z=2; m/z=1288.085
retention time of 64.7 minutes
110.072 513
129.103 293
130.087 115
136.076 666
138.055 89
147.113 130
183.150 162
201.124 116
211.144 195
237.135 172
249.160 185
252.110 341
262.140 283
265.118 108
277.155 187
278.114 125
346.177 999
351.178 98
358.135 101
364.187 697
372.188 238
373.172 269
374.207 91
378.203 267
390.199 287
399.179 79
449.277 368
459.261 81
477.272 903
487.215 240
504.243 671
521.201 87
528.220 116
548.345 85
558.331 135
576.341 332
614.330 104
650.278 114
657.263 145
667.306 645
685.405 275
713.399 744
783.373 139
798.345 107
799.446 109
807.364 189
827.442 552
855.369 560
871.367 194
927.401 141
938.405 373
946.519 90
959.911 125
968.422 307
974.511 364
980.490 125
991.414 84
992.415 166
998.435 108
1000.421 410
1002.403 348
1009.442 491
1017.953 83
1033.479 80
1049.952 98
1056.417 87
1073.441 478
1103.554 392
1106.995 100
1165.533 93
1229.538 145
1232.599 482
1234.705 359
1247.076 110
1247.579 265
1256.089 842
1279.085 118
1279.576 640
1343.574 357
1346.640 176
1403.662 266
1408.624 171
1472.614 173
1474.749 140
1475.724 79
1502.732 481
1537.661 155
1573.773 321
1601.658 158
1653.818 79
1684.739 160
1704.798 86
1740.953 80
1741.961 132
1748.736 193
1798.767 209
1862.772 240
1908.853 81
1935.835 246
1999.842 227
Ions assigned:
147.113 → y1 +K
262.140 → y2 +D
390.199 → y3 +Q
504.243 → y4 +N
667.306 → y5 +Y
798.345 → y6 +M
855.369 → y7 +G
1002.403 → y8 +M[Oxidation]
1073.441 → y9 +A
1229.538 → y11 +GV
1343.574 → y13 +GG
1472.614 → y14 +E
1601.658 → y15 +E
1748.736 → y16 +F
1862.772 → y17 +N
1999.842 → y18 +H
1000.421 → y18 2+
1049.952 → y19 2+ +V
201.124 → b2 +VT
364.187 → b3 +Y
477.272 → b4 +L
576.341 → b5 +V
713.399 → b6 +H
827.442 → b7 +N
974.511 → b8 +F
1103.554 → b9 +E
1232.599 → b10 +E
1346.640 → b12 +GG
1403.662 → b13 +G
1502.732 → b14 +V
1573.773 → b15 +A
1908.853 → b18 +M[Oxidation]GM
129.103 → y1-H2O
130.087 → y1-NH3
372.188 → y3-H2O
373.172 → y3-NH3
487.215 → y4-NH3
650.278 → y5-NH3
938.405 → y8-CH4SO
1009.442 → y9-CH4SO
1056.417 → y9-NH3
1165.533 → y11-CH4SO
1408.624 → y14-CH4SO
1537.661 → y15-CH4SO
1684.739 → y16-CH4SO
1798.767 → y17-CH4SO
1935.835 → y18-CH4SO
968.422 → y18-CH4SO 2+
991.414 → y18-H2O 2+
1017.953 → y19-CH4SO 2+
346.177 → b3-H2O
459.261 → b4-H2O
558.331 → b5-H2O
449.277 → a4
548.345 → a5
685.405 → a6
799.446 → a7
946.519 → a8
1256.089 → parent-CH4SO 2+
1279.085 → parent-H2O 2+
1279.576 → parent-NH3 2+
237.135 → int. VH
249.160 → int. YL-CO
252.110 → int. HN
265.118 → int. TY
277.155 → int. YL
278.114 → int. YN
351.178 → int. VHN
358.135 → int. NQD
378.203 → int. TYL
399.179 → int. HNF
521.201 → int. YNQD
528.220 → int. HNFE
110.072 → imm H
136.076 → imm Y
Putative peptide: VTYLVHNFEEGGGVAM[Oxidation]GMYNQDK
Chance of being right: 90%
Also possible: VTYLVHNFEEGGGVAMGM[Oxidation]YNQDK - 10%
These differ only in where the modification sits.
Modified residues: oxidation on M16 | Intensity explained: 86% | Bond coverage: 20 of 22 | Protein match: Isocitrate dehydrogenase [NADP] cytoplasmic (IDH1, O75874) | Residues: 165-187 | Species: Homo sapiens | Stretches of unproven order: V1-T2

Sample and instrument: The sample was sourced from Homo sapiens. The sample was digested using trypsin. The spectra were recorded with HCD fragmentation.